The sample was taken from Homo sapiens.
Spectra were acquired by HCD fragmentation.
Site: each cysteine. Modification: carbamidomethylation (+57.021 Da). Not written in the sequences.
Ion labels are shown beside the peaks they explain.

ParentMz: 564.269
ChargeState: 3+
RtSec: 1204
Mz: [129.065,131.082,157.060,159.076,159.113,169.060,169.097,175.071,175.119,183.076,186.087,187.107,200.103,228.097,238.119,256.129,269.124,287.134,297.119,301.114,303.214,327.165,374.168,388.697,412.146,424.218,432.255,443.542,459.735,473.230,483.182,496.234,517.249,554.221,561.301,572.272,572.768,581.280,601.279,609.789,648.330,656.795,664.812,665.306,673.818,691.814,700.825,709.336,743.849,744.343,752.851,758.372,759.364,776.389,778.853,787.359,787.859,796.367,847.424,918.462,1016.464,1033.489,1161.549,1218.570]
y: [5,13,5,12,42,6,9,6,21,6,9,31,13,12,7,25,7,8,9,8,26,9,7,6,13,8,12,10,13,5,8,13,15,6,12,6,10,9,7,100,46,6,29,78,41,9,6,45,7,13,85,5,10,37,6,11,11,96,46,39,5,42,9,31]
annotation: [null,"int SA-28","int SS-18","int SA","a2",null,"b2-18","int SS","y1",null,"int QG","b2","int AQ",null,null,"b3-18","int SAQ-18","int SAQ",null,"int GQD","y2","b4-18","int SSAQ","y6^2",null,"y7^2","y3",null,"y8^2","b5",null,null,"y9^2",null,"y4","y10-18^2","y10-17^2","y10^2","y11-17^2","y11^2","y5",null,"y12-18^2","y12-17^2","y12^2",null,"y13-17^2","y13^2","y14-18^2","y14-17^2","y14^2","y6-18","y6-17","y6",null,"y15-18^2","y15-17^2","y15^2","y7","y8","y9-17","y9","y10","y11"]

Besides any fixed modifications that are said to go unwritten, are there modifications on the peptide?
Negative.

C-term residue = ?
Arginine, i.e. R.

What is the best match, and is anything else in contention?
VSSAQGQDAAQSEEKR [near certain]

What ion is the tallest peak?
The peak at m/z 609.789 is the ion y11^2, which here means the last 11 residues (GQDAAQSEEKR), charge 2+.